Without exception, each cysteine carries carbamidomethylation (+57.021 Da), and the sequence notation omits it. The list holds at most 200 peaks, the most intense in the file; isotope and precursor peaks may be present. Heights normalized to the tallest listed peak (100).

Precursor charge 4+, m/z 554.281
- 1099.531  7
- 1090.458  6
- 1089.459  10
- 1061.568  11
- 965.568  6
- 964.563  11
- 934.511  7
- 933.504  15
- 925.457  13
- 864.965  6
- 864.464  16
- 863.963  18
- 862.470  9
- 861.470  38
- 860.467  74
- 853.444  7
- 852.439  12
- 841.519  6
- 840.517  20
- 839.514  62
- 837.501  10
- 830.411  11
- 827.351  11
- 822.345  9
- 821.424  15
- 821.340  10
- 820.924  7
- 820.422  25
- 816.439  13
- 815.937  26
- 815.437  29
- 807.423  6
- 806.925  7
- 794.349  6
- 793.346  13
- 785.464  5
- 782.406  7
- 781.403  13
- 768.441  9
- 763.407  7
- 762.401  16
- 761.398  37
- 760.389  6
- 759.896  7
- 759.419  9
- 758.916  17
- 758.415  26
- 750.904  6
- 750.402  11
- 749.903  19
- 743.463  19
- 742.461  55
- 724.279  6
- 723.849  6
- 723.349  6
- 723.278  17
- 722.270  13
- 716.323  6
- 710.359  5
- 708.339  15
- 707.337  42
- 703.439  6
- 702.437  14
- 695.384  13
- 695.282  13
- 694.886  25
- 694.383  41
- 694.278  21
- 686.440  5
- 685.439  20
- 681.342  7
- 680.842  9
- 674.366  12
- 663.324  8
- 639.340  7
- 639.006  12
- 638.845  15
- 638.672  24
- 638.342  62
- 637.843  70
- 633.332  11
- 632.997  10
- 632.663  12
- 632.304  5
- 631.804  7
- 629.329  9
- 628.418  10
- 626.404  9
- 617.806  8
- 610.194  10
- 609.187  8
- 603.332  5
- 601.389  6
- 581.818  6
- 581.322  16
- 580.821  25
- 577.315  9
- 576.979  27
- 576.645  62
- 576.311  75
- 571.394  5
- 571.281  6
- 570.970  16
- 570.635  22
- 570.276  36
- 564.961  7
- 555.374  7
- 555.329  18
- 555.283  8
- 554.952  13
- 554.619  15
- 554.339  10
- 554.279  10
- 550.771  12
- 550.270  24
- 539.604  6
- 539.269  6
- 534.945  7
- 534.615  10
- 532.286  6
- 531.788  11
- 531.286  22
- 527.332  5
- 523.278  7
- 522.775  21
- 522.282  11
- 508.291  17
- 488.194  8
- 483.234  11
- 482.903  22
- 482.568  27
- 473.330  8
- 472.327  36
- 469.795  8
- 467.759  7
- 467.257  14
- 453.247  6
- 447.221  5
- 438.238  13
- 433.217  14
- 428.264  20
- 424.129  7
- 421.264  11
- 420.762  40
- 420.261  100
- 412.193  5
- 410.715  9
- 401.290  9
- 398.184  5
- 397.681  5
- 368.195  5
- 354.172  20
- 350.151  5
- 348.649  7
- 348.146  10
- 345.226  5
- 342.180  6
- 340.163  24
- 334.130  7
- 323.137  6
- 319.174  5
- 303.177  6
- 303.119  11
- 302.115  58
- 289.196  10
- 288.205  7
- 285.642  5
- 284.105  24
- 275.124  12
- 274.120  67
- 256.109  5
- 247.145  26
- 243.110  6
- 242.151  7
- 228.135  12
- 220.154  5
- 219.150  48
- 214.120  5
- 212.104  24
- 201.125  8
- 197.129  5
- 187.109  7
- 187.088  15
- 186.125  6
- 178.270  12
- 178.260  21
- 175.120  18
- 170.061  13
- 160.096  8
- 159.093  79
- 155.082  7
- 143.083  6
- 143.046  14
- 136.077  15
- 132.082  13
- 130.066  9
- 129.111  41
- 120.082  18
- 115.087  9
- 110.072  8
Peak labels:
imm(H) 110.072
imm(W) 159.093
imm(W) M+1 160.096
y1 175.120
int. NV-CO 186.125
int. PN 212.104
int. NV 214.120
int. LN 228.135
int. QL 242.151
int. NQ 243.110
a2 274.120
a2 M+1 275.124
b2-H2O 284.105
y5^2 285.642
b2 302.115
b2 M+1 303.119
y3 319.174
int. PNQ 340.163
int. NVQ 342.180
y6^2 354.172
int. WPN 398.184
y7^2 410.715
y4 433.217
int. PNQL 453.247
y8^2 467.257
y8^2 M+1 467.759
b3 488.194
y9-H2O^2 522.282
y9-NH3^2 522.775
y9-NH3^2 M+1 523.278
y9^2 531.286
y9^2 M+1 531.788
y9^2 M+2 532.286
parent^4 554.279
y5 570.276
y5 M+1 571.281
y15^3 576.311
y15^3 M+1 576.645
y15^3 M+2 576.979
y15^3 M+3 577.315
y10^2 580.821
y10^2 M+1 581.322
y11-NH3^2 629.329
y11^2 637.843
y11^2 M+1 638.342
y11^2 M+2 638.845
y11^2 M+3 639.340
y12^2 694.383
y12^2 M+1 694.886
y12^2 M+2 695.384
y6 707.337
y6 M+1 708.339
y13-NH3^2 749.903
y13-NH3^2 M+1 750.402
y13-NH3^2 M+2 750.904
y13^2 758.415
y13^2 M+1 758.916
y13^2 M+2 759.419
y14-NH3^2 806.925
y14-NH3^2 M+1 807.423
y14^2 815.437
y14^2 M+1 815.937
y14^2 M+2 816.439
y7 820.422
y7 M+1 821.424
b6 827.351
y15^2 863.963
y15^2 M+1 864.464
y15^2 M+2 864.965
y8 933.504
y8 M+1 934.511
y9 1061.568
Proposed peptide: DWWPNQLNVQILHHNSGR
Assignment confidence: firm
Modified residues: none
Explained intensity: 45%
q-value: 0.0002
From protein: Catalase-peroxidase (katG, Q2JZT8)
Protein positions: 26-43
Species: Rhizobium etli
Precursor neutral mass: 2213.095 Da

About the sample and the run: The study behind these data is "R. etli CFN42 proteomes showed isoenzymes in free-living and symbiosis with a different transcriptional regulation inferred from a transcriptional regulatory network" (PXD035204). The sample was prepared from Rhizobium etli CFN 42. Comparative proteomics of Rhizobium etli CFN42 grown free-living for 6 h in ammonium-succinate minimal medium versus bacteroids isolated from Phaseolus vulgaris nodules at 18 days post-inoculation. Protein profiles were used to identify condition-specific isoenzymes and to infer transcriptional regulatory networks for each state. Sample conditions: strain: CFN42; material: bacteroids from root nodules; setting: symbiosis with Phaseolus vulgaris; time: 18 days post-inoculation. Digestion was done with trypsin. Acquisition: HCD on LTQ.